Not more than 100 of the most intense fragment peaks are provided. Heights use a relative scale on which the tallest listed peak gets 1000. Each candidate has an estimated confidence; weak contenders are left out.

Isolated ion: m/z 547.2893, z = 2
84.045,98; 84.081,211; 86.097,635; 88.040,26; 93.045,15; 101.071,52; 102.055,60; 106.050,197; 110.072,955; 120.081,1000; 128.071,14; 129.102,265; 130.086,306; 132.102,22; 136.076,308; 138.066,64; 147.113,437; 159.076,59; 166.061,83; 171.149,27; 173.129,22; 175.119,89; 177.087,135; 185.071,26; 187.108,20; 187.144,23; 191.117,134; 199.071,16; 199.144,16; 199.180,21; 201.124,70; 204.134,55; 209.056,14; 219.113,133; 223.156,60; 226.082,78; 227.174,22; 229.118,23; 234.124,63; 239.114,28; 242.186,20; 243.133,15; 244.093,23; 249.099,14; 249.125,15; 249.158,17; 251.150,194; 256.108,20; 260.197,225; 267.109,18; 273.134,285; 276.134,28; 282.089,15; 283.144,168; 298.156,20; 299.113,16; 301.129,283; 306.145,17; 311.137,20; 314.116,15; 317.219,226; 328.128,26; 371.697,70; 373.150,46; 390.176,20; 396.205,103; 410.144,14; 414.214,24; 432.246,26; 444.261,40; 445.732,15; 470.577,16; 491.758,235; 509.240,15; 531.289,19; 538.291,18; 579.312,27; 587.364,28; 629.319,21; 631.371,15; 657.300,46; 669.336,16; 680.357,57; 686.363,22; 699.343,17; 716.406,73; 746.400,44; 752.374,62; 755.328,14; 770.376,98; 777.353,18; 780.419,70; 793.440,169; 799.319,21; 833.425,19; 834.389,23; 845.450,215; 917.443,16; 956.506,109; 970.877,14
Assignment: HYLTFDGLK - firm, 99%
Modifications: none
Formula: C52H76N12O14
Error: +3.3 ppm
Share of listed intensity explained: 61%
Backbone bonds with an ion: 8 of 8
Protein's organism: Homo sapiens
Labelled peaks: 147.113 y1, 260.197 y2, 317.219 y3, 432.246 y4, 579.312 y5, 680.357 y6, 793.440 y7, 956.506 y8, 301.129 b2, 414.214 b3, 777.353 b6, 834.389 b7, 129.102 y1-H2O, 130.086 y1-NH3, 242.186 y2-H2O, 396.205 b3-H2O, 249.125 b4-H2O++, 273.134 a2, 84.081 imm K-NH3, 86.097 imm L/I, 88.040 imm D, 110.072 imm H, 120.081 imm F, 136.076 imm Y

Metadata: Species of origin: Homo sapiens. Ion dissociation was performed by HCD.